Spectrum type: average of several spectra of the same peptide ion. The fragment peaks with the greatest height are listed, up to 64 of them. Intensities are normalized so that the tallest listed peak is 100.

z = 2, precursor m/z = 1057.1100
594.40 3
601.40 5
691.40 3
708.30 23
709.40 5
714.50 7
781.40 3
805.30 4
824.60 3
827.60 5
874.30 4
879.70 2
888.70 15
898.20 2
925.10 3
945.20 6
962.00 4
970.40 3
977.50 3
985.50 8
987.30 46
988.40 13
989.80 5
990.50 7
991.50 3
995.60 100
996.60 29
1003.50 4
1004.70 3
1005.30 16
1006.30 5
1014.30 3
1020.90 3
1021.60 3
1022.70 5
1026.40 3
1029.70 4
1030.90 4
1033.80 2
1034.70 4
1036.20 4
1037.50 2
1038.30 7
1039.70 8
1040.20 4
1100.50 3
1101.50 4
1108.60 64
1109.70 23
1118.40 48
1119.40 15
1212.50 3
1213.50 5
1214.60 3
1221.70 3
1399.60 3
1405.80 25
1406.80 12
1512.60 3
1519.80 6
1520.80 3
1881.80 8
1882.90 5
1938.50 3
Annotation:
594.40,b5
601.40,y5
691.40,b6-NH3
708.30,b6
709.40,b6 isotope
714.50,y6
805.30,b7
824.60,y15++
827.60,y7
874.30,b8-H2O
888.70,y16++
945.20,y17++
987.30,b9-H2O
995.60,y9
996.60,y9 isotope
1005.30,b9
1006.30,b9 isotope
1100.50,b10-H2O
1101.50,b10-NH3
1108.60,y10
1109.70,y10 isotope
1118.40,b10
1119.40,b10 isotope
1221.70,y11
1399.60,b13
1405.80,y13
1406.80,y13 isotope
1519.80,y14
1520.80,y14 isotope
1881.80,b17
1882.90,b17 isotope
Shortlist:
1. Q(pyro)IIQQNPSLLPALLQQIGR, 99%
Calculated mass: 2112.2055 Da
Matched intensity: 78%
Backbone bonds with an ion: 13 of 18
From protein: UV excision repair protein RAD23 homolog B (Rad23b, Q4KMA2)
Order not fixed by the main ion series: Q1-I2, P11-A12, Q15-I17, G18-R19

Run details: The sample material stems from Rattus norvegicus. These are CID spectra. Fragment m/z values are accurate only to about 0.5.